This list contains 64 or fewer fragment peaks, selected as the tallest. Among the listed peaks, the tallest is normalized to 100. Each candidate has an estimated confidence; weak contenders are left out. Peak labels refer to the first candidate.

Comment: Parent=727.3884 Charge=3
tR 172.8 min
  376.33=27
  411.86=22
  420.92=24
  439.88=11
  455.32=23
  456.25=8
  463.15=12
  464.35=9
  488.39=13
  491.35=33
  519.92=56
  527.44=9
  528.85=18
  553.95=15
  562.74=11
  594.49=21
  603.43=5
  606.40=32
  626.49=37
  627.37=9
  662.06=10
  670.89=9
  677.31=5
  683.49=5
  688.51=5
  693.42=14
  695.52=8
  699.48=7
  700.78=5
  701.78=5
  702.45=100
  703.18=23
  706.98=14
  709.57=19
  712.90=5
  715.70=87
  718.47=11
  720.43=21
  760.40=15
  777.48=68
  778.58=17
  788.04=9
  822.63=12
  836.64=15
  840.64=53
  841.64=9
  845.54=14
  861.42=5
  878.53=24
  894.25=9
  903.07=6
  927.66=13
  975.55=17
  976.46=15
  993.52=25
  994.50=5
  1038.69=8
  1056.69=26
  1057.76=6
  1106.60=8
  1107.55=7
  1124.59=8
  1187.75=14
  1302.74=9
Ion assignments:
376.33	y1
491.35	y2
606.40	y3
720.43	y4
777.48	y5
878.53	y6
439.88	y6^2
993.52	y7
1124.59	y8
562.74	y8^2
670.89	y10^2
527.44	b3
626.49	b4
840.64	b6
927.66	b7
1056.69	b8
528.85	b8^2
1187.75	b9
594.49	b9^2
1302.74	b10
702.45	b11^2
788.04	b13^2
845.54	b14^2
903.07	b15^2
760.40	y5-NH3
861.42	y6-NH3
975.55	y7-H2O
1106.60	y8-H2O
553.95	y8-H2O^2
718.47	y11-H2O^2
709.57	b5-H2O
822.63	b6-H2O
1038.69	b8-H2O
519.92	b8-H2O^2
693.42	b11-H2O^2
836.64	b14-H2O^2
699.48	a5
778.58	y5+i
841.64	b6+i
994.50	y7+i
1057.76	b8+i
Sequence: [TMT6plex]-ILAVTISEMDTGNDDK[TMT6plex], 0.99
Intensity explained: 72%; Bond coverage: 12 of 15; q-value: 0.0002; From protein: Short transient receptor potential channel 4-associated protein (TRPC4AP, Q8TEL6); Residues: 248-263; Species: Homo sapiens; Measured neutral mass: 2179.143 Da; Order taken from the database: I1-A3, T5-I6

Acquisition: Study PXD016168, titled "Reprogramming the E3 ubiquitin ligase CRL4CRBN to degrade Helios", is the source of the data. The sample derives from Homo sapiens. The digest was prepared with trypsin. Peptides were fragmented with CID and the spectra were recorded on Orbitrap Fusion Lumos. The fragment scans are low resolution (about ±0.5 m/z).